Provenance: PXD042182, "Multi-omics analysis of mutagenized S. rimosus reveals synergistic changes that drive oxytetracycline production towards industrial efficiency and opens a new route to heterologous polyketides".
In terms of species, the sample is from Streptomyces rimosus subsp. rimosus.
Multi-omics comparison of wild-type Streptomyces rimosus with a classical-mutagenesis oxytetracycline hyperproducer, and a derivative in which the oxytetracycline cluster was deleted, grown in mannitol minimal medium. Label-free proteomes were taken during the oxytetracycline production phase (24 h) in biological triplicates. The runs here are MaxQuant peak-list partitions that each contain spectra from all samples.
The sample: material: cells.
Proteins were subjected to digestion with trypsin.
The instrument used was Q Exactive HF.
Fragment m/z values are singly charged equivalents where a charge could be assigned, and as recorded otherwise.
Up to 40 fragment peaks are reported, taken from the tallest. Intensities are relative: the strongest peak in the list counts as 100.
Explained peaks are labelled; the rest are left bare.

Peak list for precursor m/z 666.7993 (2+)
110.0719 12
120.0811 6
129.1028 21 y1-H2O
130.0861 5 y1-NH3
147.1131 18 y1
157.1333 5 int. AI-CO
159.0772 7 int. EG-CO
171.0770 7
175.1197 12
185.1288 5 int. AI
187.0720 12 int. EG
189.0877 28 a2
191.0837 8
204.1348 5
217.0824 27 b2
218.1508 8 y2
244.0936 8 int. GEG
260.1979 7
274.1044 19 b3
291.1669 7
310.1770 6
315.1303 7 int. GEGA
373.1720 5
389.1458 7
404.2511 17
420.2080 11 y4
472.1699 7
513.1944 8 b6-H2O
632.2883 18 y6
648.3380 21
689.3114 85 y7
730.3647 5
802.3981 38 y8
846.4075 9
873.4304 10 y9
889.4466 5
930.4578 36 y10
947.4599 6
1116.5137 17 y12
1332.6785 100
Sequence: SEGEGAIGPDSDAK
Match confidence: near certain
Modified residues: none; Calculated mass: 1331.5841 Da; Intensity explained: 61%; Protein: Heparin-binding hemagglutinin (SRIMR7_16765, A0ABY3Z1H7); Species: Streptomyces rimosus; Observed mass: 1331.584 Da; Order not shown by the fragments: S1-E2, P9-D10, S11-D12